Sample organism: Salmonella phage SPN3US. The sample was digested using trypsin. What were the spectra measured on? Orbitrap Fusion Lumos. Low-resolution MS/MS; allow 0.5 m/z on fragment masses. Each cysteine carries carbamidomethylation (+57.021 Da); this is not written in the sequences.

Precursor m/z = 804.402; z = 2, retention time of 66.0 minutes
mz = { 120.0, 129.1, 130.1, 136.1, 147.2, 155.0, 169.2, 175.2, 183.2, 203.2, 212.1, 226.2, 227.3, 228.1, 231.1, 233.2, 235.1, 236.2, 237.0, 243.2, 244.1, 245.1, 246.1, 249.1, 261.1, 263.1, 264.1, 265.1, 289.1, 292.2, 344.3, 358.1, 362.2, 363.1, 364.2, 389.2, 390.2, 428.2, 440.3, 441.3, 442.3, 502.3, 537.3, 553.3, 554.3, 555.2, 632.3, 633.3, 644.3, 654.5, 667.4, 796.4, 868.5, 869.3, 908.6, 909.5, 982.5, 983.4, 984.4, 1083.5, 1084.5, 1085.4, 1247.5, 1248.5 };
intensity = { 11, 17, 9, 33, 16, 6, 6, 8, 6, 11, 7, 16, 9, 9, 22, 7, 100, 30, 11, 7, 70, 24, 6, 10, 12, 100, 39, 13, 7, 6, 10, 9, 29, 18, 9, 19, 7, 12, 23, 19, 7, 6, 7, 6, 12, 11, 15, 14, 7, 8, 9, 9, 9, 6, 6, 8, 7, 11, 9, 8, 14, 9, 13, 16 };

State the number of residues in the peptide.
It has 14 residues.

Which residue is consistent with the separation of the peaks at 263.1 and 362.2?
The two peaks differ by 99.1; this matches valine (V), residue mass 99.1.

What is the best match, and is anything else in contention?
DFVYTDAELNPVPK - almost certain

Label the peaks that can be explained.
147.2 is y1; 244.1 is y2; 440.3 is y4; 554.3 is y5; 667.4 is y6; 796.4 is y7; 982.5 is y9; 1083.5 is y10; 263.1 is b2; 362.2 is b3; 129.1 is y1-H2O; 226.2 is y2-H2O; 537.3 is y5-NH3; 1247.5 is b11-H2O; 1248.5 is b11-NH3; 235.1 is a2; 120.0 is immonium F; 136.1 is immonium Y

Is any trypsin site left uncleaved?
Missed cleavages: none.

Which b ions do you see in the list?
b2 and b3.